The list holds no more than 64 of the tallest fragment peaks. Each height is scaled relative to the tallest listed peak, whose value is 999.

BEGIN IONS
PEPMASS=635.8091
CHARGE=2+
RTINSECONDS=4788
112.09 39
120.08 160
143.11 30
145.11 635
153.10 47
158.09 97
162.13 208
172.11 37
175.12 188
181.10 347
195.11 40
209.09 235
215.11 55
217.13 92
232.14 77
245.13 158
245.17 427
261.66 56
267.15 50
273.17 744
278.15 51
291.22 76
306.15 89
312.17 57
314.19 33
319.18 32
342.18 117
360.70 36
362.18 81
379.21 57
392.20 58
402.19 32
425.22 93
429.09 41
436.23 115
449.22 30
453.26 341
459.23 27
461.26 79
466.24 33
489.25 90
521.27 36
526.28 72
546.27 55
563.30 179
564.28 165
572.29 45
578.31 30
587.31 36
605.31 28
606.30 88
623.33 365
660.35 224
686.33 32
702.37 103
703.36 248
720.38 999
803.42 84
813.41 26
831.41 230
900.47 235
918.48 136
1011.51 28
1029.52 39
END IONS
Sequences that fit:
1) [+144.1021]-QPT[+79.9663]PPFFGR - 99%
Molecular formula: C54[13C]3H84N14[15N]O16P
Error: +0.6 ppm
Intensity explained: 65%
Bonds covered: 7 of 8
Protein: RNA-binding protein 14 (RBM14, Q96PK6)
Organism: Homo sapiens
Order taken from the database: P2-T3
Assigned peaks: 175.12 (y(1)); 232.14 (y(2)); 379.21 (y(3)); 526.28 (y(4)); 623.33 (y(5)); 312.17 (y(5)++); 720.38 (y(6)); 360.70 (y(6)++); 273.17 (b(1)); 158.09 (y(1)-NH3); 215.11 (y(2)-NH3); 362.18 (y(3)-NH3); 606.30 (y(5)-NH3); 703.36 (y(6)-NH3); 803.42 (y(7)-H3PO4); 900.47 (y(8)-H3PO4); 453.26 (b(3)-H3PO4); 245.17 (a(1)); 195.11 (internal PP); 217.13 (internal PF-CO); 245.13 (internal PF); 342.18 (internal PPF); 392.20 (internal PFF); 449.22 (internal PFFG); 489.25 (internal PPFF); 546.27 (internal PPFFG); 112.09 (imm(R-NH3)); 120.08 (imm(F)); 145.11 (whole tag)

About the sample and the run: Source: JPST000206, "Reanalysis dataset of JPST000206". The biological material was derived from Homo sapiens. Conditions of this sample: strain: HCT116; material: cells; extract: IMAC phosphopeptide enrichment; itraq mix: metastatic clone (116, 117) and non-metastatic parent clone (114, 115). The protease here was trypsin. Instrument of acquisition: LTQ Orbitrap Velos.